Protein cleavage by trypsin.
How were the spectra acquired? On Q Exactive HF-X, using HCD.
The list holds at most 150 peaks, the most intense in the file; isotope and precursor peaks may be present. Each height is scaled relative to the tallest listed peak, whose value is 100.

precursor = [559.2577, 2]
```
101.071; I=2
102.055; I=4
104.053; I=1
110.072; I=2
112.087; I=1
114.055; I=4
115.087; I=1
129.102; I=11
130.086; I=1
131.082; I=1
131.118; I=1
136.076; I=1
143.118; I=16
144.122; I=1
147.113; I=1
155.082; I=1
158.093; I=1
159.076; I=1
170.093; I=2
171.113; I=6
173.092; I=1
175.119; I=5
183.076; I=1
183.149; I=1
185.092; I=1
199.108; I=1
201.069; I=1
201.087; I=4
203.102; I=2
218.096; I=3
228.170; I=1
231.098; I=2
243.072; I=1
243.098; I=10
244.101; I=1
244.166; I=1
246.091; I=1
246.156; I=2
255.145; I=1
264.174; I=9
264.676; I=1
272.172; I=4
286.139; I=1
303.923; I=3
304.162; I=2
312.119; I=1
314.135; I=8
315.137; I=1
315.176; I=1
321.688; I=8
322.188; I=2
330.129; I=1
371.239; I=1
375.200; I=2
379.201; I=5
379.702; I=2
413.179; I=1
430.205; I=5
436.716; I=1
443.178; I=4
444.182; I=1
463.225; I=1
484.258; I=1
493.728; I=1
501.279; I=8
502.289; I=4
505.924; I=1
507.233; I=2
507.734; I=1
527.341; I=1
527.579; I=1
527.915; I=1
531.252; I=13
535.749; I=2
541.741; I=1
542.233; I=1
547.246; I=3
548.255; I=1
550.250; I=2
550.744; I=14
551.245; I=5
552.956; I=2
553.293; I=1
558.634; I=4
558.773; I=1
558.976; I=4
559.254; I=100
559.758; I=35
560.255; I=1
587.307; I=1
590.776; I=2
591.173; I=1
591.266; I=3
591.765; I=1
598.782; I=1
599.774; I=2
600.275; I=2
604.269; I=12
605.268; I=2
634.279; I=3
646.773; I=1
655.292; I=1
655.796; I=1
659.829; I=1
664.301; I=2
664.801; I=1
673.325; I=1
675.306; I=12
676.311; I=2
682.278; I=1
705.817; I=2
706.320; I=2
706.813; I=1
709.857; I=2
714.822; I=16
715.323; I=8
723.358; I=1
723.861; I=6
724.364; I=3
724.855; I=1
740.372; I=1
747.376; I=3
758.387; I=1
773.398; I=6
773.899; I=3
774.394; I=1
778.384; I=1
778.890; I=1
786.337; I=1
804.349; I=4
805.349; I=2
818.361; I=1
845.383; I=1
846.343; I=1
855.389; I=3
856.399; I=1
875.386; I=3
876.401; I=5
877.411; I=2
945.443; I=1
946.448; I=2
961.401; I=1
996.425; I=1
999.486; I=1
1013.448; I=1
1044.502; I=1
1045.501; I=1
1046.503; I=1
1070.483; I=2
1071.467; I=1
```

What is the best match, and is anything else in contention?
  NMDDDRVPR - confident

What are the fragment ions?
559.254 [precursor++]; 559.758 [precursor++ isotope]; 550.744 [precursor-NH3++]; 264.174 [y4++]; 321.688 [y5++]; 551.245 [precursor-NH3++ isotope]; 379.201 [y6++]; 175.119 [y1+]; 272.172 [y2+]; 855.389 [y7-NH3+]; 218.096 [a2+]; 550.250 [precursor-H2O++]; 322.188 [y5++ isotope]; 379.702 [y6++ isotope]; 255.145 [y2-NH3+]; 436.716 [y7++]; 264.676 [y4++ isotope]; 527.341 [y4+]; 246.091 [b2+]; 846.343 [b7+]; 740.372 [y6-NH3+]; 856.399 [y7-NH3+ isotope]; 371.239 [y3+]; 591.173 [b5+]; 560.255 [precursor++ 2nd isotope]; 112.087 [imm. R-NH3]; 104.053 [imm. M]; 158.093 [y1-NH3+]

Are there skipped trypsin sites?
1 missed, following R6.

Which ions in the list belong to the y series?
y1, y2, y3, y4, y5, y6 and y7.

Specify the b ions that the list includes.
b2, b5 and b7.